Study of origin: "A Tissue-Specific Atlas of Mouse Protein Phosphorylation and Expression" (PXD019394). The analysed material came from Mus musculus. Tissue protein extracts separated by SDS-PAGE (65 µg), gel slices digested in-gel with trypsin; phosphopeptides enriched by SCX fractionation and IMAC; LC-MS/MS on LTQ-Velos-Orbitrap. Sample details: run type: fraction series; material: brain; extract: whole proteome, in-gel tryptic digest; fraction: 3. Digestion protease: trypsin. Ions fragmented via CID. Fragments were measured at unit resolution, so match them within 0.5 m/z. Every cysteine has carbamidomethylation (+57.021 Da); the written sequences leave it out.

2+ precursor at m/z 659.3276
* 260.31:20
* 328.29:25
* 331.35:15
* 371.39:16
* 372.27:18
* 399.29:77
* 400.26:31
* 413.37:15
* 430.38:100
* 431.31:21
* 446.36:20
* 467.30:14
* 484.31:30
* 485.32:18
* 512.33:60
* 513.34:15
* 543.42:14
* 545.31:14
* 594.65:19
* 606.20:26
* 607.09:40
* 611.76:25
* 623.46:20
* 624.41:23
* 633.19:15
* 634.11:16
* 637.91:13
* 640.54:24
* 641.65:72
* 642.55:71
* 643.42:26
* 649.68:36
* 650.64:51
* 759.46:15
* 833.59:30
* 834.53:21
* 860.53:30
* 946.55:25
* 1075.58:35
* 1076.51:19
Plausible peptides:
* NQELCQVAVEK	99%
Calculated mass: 1316.6395 Da | Precursor error: +0.9 ppm | Explained intensity: 19% | Bond coverage: 5 of 10 | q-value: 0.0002 | From protein: Plexin-C1 (Plxnc1, Q9QZC2) | Taxon: Mus musculus
What each peak is: {"y4": 446.36, "y5": 545.31, "y7": 833.59, "y8": 946.55, "y9": 1075.58, "b3": 372.27, "b4-H2O": 467.30, "parent-H2O(2+)": 650.64, "y9 iso1": 1076.51}